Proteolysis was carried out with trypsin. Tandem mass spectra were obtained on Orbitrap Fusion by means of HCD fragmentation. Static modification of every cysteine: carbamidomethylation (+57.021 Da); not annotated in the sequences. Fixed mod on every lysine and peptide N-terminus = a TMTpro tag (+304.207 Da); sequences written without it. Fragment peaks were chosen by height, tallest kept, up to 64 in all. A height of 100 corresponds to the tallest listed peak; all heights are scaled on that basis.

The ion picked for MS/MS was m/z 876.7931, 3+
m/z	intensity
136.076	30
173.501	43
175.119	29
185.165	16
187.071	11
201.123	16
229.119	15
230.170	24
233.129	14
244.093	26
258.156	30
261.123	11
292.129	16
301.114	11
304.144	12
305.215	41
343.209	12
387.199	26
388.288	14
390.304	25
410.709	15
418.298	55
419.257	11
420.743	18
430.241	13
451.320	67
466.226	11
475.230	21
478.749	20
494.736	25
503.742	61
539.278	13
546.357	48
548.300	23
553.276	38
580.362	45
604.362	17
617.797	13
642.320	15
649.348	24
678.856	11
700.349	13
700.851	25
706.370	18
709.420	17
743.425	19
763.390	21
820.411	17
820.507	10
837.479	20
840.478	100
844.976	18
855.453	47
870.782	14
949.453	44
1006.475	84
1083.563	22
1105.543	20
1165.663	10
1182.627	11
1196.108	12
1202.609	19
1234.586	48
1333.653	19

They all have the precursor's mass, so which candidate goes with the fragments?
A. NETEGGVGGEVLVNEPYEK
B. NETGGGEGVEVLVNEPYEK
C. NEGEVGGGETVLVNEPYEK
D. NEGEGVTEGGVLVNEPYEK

Candidate B.

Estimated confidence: confident, 99%
Fragment matches: 840.478: y4+; 1006.475: b8+; 451.320: y1+; 1234.586: b10+; 580.362: y2+; 949.453: b7+; 305.215: whole tag; 136.076: imm(Y); 244.093: NE internal; 649.348: b3+; 548.300: b2+; 1083.563: y6+; 763.390: b5+; 1105.543: b9+; 743.425: y3+; 1333.653: b11+; 420.743: y4++; 706.370: b4+; 820.411: b6+; 201.123: VE-CO internal; 229.119: VE internal; 233.129: PY-CO internal; 870.782: p-H2O+++; 187.071: GE internal; 419.257: b1+; 261.123: PY internal; 1182.627: y7+; 301.114: GGGE internal